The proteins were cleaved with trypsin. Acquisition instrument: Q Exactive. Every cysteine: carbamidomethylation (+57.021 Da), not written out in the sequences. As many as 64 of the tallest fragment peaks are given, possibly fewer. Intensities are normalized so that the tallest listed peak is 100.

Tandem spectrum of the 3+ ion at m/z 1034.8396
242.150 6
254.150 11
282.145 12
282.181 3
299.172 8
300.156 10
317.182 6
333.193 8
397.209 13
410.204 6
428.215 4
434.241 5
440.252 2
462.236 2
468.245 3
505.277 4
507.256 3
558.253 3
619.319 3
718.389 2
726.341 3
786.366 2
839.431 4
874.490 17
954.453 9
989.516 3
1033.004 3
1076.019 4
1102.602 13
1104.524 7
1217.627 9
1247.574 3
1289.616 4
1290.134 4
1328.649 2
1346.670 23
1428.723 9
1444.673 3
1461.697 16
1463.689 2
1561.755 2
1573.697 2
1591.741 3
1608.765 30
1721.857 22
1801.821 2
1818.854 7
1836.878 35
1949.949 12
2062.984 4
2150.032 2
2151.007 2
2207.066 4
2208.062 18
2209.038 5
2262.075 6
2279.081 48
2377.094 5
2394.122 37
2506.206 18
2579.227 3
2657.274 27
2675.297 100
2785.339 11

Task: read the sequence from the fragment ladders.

The precursor sits at m/z 1034.8396 with charge 3+, so the neutral mass is 3101.497 Da.

The y ions, taken from the C-terminus, build up from water plus a proton (19.018):
y2 333.193: +314.175 = a gap that may be K + W (this step gives no order)
y3 434.241: +101.048 = T
y4 505.277: +71.036 = A
y5 619.319: +114.042 = N
y6 718.389: +99.070 = V
y7 874.490: +156.101 = R
y8 989.516: +115.026 = D
y9 1102.602: +113.086 = L/I
y10 1217.627: +115.025 = D
y11 1346.670: +129.043 = E
y12 1461.697: +115.027 = D
y13 1608.765: +147.068 = F
y14 1721.857: +113.092 = L/I
y15 1836.878: +115.021 = D
y16 1949.949: +113.071 = L/I
y? 2208.062: +258.113 = a gap (residues unknown)
y? 2279.081: +71.019 = A
y? 2394.122: +115.041 = D
y? 2675.297: +281.175 = a gap (residues unknown)
What remains between the final y ion and the whole peptide (MH+)? 427.21 = a gap (residues unknown)

From a start of one proton (1.007), the b ions read from the N-terminal end:
b? 300.156: +299.149 = a gap that may be L/I + W (this step gives no order)
b? 428.215: +128.059 = Q

So far the sequence reads [299.149]Q[281.175]DA[258.113]LDLFDEDLDRVNAT[314.175], with masses in place of the unread parts. I and L are not distinguished.

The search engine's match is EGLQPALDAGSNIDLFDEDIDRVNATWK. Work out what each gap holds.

- EGL: calculated 299.148, observed 299.149
- PAL: calculated 281.174, observed 281.175
- GSN: calculated 258.096, observed 258.113
- WK: calculated 314.174, observed 314.175
Peptide mass: 3101.494 Da (calculated).

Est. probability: 99%
Peak assignments:
- 2675.297: y24+
- 2279.081: y20+
- 2394.122: y21+
- 1836.878: y15+
- 1608.765: y13+
- 2657.274: y24-H2O+
- 1346.670: y11+
- 1721.857: y14+
- 2208.062: y19+
- 874.490: y7+
- 1461.697: y12+
- 397.209: int PALD
- 1102.602: y9+
- 282.145: b3-H2O+
- 1949.949: y16+
- 2785.339: y25-H2O+
- 300.156: b3+
- 1217.627: y10+
- 299.172: int GLQ
- 333.193: y2+
- 1818.854: y15-H2O+
- 1104.524: y19++
- 410.204: b4-H2O+
- 242.150: int LQ
- 2262.075: y20-NH3+
- 434.241: y3+
- 2377.094: y21-NH3+
- 428.215: b4+
- 1289.616: y23++
- 1076.019: y18++
- 505.277: y4+
- 619.319: y5+
- 989.516: y8+
- 468.245: int PALDA
- 1444.673: y12-NH3+
- 282.181: int PAL
- 507.256: b5-H2O+
- 1591.741: y13-NH3+
- 1328.649: y11-H2O+
- 718.389: y6+